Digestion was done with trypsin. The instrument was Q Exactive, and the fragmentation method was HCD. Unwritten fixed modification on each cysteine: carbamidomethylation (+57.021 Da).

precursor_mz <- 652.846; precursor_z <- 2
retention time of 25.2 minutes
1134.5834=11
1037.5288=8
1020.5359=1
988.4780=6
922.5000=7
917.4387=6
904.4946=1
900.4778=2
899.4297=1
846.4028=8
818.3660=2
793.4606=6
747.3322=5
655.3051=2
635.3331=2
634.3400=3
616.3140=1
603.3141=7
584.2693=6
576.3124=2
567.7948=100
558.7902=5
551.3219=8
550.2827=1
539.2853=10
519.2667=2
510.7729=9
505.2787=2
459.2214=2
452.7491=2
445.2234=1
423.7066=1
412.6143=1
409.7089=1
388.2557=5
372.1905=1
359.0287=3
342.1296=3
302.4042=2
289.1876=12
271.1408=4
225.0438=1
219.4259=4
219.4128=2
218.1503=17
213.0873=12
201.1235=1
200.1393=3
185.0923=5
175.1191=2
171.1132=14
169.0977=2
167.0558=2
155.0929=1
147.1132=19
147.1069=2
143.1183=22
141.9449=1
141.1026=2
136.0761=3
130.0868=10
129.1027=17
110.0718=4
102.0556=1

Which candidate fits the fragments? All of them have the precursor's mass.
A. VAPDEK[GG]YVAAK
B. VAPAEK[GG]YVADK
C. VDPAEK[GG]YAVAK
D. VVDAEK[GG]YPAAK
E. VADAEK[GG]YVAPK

The answer is A. Matching the b and y ions to the spectrum gives 15 for A, 7 for B, 10 for C, 4 for D and 5 for E.

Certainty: 0.99
Matched peaks:
immonium E 102.0556
y1-H2O 129.1027
y1-NH3 130.0868
immonium Y 136.0761
internal AP-CO 141.1026
a2 143.1183
y1 147.1132
internal AP 169.0977
b2 171.1132
internal PD-CO 185.0923
y2-H2O 200.1393
y2-NH3 201.1235
internal PD 213.0873
y2 218.1503
y3 289.1876
internal PDE 342.1296
internal EK[GG] 372.1905
y4 388.2557
y7-H2O++ 452.7491
b7++ 459.2214
internal K[GG]YV 505.2787
y8++ 519.2667
y5 551.3219
y9-H2O++ 558.7902
y9++ 567.7948
internal K[GG]YVA 576.3124
internal PDEK[GG] 584.2693
y10++ 603.3141
internal PDEK[GG]Y 747.3322
y6 793.4606
internal PDEK[GG]YV 846.4028
b7-H2O 899.4297
y7-H2O 904.4946
b7 917.4387
y7 922.5000
y8 1037.5288
y9 1134.5834